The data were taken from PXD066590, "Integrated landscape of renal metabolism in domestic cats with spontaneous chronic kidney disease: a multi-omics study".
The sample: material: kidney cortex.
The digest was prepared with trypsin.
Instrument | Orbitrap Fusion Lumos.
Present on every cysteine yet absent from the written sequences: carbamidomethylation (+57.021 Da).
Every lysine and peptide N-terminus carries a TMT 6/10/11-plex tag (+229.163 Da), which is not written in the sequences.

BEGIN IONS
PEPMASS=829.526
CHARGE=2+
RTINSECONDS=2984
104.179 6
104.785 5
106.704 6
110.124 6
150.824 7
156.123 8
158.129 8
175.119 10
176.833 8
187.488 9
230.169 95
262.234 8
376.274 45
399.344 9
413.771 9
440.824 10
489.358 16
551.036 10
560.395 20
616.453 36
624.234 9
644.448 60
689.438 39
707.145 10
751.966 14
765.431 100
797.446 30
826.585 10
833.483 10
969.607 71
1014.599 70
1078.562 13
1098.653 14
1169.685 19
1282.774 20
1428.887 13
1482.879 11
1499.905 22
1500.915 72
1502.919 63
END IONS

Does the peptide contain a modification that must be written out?
Nope.

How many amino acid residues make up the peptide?
9 residues.

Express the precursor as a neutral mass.
That works out to 1657.037 Da: (m/z − 1.00728) × 2.

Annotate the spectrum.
{"tag ion": 230.169, "b5": 969.607, "y7": 1014.599, "b2": 644.448, "y1": 376.274, "y4": 689.438, "a2": 616.453, "b8": 1282.774, "y3": 560.395, "b7": 1169.685, "y2": 489.358, "b6": 1098.653}

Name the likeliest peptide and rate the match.
GKPLDEALK
Certainty: 99%